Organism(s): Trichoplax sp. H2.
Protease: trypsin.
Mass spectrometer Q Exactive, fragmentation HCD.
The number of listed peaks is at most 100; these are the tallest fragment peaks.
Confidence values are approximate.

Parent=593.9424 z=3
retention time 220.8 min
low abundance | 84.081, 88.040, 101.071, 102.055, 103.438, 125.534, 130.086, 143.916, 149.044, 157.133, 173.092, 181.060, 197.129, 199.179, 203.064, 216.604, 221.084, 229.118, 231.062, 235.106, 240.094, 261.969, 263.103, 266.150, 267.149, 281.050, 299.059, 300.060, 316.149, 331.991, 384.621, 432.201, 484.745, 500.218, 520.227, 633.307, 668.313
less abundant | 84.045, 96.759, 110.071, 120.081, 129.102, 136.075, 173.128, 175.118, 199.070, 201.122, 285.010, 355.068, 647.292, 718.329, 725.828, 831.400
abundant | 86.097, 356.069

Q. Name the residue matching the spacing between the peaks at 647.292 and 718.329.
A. Delta = 71.037; match: alanine (A) (residue mass 71.037).

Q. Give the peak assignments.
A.
ion	m/z
y1 +R	175.12
y3 +PC(cam)	432.20
y3++	216.60
y5 +SQ	647.29
y6 +A	718.33
y11++	668.31
y12++ +D	725.83
b2-H2O	199.07
a1	102.06
int SI-CO	173.13
int SI	201.12
int ID	229.12
int DF-CO	235.11
int DF	263.10
int SID	316.15
immonium Q-NH3	84.05
immonium L/I	86.10
immonium D	88.04
immonium Q	101.07
immonium H	110.07
immonium F	120.08
immonium Y	136.08

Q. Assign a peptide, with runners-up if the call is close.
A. (ac)-SSIDFYGHLASQPC(cam)R (almost certain)

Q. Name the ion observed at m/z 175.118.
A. The peak at m/z 175.118 comes from y1, that is, the last residue (R), charge 1+.